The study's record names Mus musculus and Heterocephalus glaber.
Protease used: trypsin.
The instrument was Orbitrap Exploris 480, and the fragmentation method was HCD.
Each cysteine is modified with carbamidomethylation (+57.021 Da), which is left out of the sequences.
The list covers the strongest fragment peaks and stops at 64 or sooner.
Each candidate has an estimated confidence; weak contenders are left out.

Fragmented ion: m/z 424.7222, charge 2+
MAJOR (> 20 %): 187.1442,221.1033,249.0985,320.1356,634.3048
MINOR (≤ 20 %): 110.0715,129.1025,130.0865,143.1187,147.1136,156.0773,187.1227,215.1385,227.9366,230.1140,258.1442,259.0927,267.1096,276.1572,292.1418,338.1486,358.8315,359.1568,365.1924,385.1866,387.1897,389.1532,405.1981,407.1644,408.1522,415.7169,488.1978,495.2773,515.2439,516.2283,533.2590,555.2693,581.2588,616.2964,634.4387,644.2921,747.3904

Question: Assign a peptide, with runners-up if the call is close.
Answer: TLTQEEK
Estimated confidence: 99%
Close rivals: none found

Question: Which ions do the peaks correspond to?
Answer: [(147.11, "y(1)"), (276.16, "y(2)"), (405.20, "y(3)"), (533.26, "y(4)"), (634.30, "y(5)"), (747.39, "y(6)"), (215.14, "b(2)"), (129.10, "y(1)-H2O"), (130.09, "y(1)-NH3"), (258.14, "y(2)-H2O"), (387.19, "y(3)-H2O"), (515.24, "y(4)-H2O"), (516.23, "y(4)-NH3"), (616.30, "y(5)-H2O"), (365.19, "y(6)-H2O^2"), (555.27, "b(5)-H2O"), (187.14, "a(2)"), (415.72, "prec-H2O^2"), (230.11, "int. TQ"), (259.09, "int. EE"), (359.16, "int. TQE"), (488.20, "int. TQEE")]

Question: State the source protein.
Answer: tRNA (guanine(10)-N(2))-methyltransferase TRMT11 (Trmt11, Q9CWH5, Mus musculus), residues 118 to 124 (other genes whose proteins hold it: 2).